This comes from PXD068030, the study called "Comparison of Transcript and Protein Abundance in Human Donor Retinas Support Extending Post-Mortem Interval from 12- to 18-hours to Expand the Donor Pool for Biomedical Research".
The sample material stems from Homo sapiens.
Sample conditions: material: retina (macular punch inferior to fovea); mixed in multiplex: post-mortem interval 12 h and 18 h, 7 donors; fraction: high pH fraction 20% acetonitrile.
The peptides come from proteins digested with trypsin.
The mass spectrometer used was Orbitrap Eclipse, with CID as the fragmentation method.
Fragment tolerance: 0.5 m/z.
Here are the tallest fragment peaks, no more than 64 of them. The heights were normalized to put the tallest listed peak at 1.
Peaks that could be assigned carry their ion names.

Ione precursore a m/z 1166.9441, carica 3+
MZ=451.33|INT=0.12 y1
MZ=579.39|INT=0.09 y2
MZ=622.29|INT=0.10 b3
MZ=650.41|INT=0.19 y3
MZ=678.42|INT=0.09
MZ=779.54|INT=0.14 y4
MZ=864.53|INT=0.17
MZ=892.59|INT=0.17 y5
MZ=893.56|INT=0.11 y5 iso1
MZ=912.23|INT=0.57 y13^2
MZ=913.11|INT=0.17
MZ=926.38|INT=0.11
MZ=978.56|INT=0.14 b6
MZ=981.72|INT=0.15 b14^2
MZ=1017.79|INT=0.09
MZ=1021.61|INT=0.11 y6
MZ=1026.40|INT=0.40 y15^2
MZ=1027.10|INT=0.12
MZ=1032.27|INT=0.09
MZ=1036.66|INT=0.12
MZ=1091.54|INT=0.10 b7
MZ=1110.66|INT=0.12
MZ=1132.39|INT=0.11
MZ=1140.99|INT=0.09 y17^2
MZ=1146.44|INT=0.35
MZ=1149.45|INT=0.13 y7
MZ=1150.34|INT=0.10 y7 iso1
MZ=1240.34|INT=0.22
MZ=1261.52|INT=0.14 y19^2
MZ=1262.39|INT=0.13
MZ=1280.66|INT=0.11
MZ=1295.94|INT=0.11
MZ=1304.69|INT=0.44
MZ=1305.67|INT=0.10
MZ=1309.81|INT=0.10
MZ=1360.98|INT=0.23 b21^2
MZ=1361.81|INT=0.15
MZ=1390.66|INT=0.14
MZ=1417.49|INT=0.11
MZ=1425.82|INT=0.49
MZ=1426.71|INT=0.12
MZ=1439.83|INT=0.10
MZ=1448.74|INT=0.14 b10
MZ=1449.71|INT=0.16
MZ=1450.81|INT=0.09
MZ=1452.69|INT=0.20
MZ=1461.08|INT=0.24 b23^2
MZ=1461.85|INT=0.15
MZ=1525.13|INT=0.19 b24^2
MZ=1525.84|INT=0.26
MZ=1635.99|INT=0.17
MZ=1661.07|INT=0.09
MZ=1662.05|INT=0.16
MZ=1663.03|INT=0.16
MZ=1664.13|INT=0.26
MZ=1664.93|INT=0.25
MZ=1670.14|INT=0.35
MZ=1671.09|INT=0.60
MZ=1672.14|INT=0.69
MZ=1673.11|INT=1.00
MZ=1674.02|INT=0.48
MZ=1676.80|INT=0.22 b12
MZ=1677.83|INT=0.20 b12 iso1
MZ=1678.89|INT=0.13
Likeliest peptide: (tmtpro)-TSEVQELQNDLDRETSSLQELEAQK(tmtpro) [secure]
Modified residues: a TMTpro tag on the N-terminus and a TMTpro tag on K25
Chemical formula: C134[13C]14H246N36[15N]4O56
Monoisotopic mass: 3497.7982 Da
Error: +3.5 ppm
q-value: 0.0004
Observed mass: 3497.810 Da